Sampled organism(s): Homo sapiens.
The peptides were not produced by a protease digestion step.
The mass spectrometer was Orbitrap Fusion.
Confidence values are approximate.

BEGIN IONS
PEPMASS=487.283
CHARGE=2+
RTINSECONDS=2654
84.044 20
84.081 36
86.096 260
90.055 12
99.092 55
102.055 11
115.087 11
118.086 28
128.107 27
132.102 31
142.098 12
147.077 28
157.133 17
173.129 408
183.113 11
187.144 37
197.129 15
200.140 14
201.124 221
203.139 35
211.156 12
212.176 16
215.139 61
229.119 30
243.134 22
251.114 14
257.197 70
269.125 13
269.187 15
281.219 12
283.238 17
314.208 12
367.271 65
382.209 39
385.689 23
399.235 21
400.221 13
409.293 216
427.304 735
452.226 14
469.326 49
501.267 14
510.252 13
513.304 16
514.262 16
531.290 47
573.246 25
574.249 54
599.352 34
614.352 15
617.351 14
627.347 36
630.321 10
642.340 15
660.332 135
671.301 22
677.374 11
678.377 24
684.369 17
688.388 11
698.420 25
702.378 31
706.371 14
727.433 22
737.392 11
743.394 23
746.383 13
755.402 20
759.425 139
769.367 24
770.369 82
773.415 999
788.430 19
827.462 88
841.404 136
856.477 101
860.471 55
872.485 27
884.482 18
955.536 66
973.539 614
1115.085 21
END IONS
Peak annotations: 118.09 = y1; 617.35 = y5; 688.39 = y6; 759.43 = y7; 860.47 = y8; 215.14 = b2; 614.35 = b6; 727.43 = b7; 856.48 = b8; 229.12 = y2-H2O; 197.13 = b2-H2O; 187.14 = a2; 84.04 = imm. E-H2O; 84.08 = imm. K-NH3; 86.10 = imm. L/I; 102.06 = imm. E
Match: ITAAKEIEV
Posterior probability: 0.90
Modifications: none | Chemical formula: C43H76N10O15 | Backbone bonds with an ion: 7 of 8 | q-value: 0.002 | Protein: Small ribosomal subunit protein eS7 (RPS7, P62081) | Observed mass: 972.551 Da